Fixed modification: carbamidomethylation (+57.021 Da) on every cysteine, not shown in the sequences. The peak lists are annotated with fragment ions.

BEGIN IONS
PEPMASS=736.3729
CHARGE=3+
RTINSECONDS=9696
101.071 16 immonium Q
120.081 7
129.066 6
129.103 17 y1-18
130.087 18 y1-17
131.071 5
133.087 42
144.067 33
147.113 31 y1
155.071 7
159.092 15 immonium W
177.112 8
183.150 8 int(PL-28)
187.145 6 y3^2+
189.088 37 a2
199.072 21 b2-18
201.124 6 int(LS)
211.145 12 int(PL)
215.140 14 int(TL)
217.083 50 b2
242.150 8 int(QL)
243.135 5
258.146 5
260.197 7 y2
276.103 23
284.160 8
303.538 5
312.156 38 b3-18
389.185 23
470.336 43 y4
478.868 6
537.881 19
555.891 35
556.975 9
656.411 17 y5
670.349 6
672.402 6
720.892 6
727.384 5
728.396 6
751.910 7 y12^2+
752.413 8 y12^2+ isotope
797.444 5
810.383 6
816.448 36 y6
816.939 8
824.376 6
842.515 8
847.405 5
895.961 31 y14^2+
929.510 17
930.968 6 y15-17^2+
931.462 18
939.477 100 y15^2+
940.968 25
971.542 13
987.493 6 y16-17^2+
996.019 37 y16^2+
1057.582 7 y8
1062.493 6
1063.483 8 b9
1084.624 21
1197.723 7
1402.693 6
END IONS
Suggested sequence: DTLSCQRTTSQLCWPLLK (confident)
Modified residues: only the fixed ones
Precursor mass error: +4.3 ppm
Explained intensity: 59%
Source protein: Exportin-5 (XPO5, Q9HAV4)
Taxon: Homo sapiens
Observed mass: 2206.097 Da
Order not fixed by the main ion series: D1-T2, C5-Q6, R7-T9, Q11-L12

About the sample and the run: The sample was sourced from Homo sapiens. Proteolysis: trypsin. Precursor fragmentation: HCD.